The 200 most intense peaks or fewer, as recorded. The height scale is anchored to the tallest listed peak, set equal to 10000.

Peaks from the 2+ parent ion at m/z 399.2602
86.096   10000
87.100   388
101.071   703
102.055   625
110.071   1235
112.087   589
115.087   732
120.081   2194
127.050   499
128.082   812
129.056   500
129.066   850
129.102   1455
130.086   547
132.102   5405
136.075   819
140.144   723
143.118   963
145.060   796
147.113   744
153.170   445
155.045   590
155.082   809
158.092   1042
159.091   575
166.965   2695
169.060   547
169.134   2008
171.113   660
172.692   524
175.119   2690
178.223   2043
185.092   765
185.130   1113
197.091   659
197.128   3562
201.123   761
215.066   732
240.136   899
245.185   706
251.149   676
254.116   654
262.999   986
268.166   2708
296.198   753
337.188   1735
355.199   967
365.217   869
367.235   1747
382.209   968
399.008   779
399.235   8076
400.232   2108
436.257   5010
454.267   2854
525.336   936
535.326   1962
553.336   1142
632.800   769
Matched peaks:
* 86.096 = imm L/I
* 87.100 = imm L/I 13C
* 132.102 = y_1
* 143.118 = int VA-CO
* 169.134 = a_2
* 171.113 = int VA
* 197.128 = b_2
* 245.185 = y_2
* 268.166 = int PVA
* 296.198 = b_3
* 355.199 = int PVAS
* 367.235 = b_4
* 436.257 = b_5-H2O
* 454.267 = b_5
* 535.326 = b_6-H2O
* 553.336 = b_6
Likeliest peptide: VPVASVLI
P(correct): 0.95
Modifications: none
Formula: C38H68N8O10
Calculated mass: 796.5058 Da
Intensity explained: 45%
Bonds covered: 6 of 7
Precursor neutral mass: 796.506 Da

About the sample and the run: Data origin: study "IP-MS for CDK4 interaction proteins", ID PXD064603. Sample species: Homo sapiens. Recorded for this sample: strain: HEK-293T; material: cells; genotype: Flag-CDK4 overexpression; treatment: anti-Flag immunoprecipitation; time: 48 h after transfection; extract: Flag M2-agarose pull-down, SDS-PAGE. Proteins were subjected to digestion with trypsin. The measurements used Orbitrap Fusion Lumos as the mass spectrometer and HCD for fragmentation.